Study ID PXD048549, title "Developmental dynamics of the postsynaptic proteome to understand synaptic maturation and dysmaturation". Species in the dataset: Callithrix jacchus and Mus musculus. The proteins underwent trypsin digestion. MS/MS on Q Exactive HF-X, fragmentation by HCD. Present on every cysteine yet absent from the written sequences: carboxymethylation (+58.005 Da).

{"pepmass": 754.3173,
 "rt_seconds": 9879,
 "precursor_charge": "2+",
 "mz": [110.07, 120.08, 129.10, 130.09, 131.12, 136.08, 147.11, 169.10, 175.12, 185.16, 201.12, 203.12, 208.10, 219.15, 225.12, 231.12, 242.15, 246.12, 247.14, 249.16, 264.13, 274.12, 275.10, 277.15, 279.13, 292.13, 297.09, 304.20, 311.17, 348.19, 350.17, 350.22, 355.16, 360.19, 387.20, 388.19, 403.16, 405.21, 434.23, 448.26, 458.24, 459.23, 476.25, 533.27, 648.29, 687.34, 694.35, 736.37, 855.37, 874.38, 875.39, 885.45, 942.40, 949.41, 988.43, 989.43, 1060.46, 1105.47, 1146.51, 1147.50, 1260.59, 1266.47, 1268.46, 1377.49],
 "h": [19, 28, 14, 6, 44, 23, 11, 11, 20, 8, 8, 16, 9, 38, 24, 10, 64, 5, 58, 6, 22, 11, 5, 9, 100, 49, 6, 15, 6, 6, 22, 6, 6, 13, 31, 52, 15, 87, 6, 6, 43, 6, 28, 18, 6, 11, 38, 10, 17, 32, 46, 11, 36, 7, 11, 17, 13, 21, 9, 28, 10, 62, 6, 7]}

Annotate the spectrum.
175.12 [y1 +R], 434.23 [y4 +STA], 694.35 [y6 +PY], 855.37 [y7 +C], 942.40 [y8 +S], 1105.47 [y9 +Y], 1266.47 [y10 +C], 242.15 [b2 +LQ], 403.16 [b3 +C], 225.12 [b2-NH3], 136.08 [imm(Y)]

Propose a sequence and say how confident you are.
{"LQCYSCPYSTAR": "confident, 99%"}